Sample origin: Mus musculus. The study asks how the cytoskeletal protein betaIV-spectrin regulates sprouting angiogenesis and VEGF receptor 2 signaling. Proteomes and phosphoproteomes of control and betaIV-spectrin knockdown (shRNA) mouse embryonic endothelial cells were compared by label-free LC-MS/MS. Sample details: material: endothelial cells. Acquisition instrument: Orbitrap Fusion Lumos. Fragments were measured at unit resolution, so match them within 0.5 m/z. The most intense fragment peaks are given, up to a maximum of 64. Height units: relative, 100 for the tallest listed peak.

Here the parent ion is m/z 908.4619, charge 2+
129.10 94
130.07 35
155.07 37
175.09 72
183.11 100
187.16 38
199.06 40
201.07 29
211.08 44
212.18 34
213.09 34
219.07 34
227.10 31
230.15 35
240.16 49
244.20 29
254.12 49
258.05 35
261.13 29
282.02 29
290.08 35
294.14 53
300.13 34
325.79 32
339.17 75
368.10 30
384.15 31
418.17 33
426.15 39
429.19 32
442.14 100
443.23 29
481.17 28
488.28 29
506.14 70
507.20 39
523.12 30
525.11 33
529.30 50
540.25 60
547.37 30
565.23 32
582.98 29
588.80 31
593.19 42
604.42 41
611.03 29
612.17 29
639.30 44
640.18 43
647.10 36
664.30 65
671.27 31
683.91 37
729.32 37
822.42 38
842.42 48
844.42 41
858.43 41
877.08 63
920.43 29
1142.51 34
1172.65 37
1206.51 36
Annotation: no assignments
Assignment: no peptide assigned